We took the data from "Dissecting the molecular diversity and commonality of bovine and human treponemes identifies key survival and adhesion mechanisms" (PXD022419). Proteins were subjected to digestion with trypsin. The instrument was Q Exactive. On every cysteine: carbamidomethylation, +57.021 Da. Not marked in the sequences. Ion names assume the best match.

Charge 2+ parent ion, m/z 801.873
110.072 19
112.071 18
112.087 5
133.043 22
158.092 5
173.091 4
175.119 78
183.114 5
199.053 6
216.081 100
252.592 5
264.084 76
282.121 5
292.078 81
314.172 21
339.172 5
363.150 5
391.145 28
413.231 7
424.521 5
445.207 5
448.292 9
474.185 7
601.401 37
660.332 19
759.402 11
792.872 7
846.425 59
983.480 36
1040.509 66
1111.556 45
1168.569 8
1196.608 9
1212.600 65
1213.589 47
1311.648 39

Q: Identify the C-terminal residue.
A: Arginine, symbol R.

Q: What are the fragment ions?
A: y1 (175.119) | y5 (660.332) | y6 (759.402) | y7 (846.425) | y8 (983.480) | y9 (1040.509) | y10 (1111.556) | y11 (1212.600) | y12 (1311.648) | b2 (292.078) | b3 (391.145) | y1-NH3 (158.092) | b4-H2O (474.185) | a1 (133.043) | a2 (264.084) | a3 (363.150) | p-H2O++ (792.872) | internal TA (173.091) | internal GHS (282.121) | imm. H (110.072) | imm. R-NH3 (112.087)

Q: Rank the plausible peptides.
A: CMVTAGHSVEQLDR
Probability: 99%

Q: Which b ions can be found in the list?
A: b2 and b3.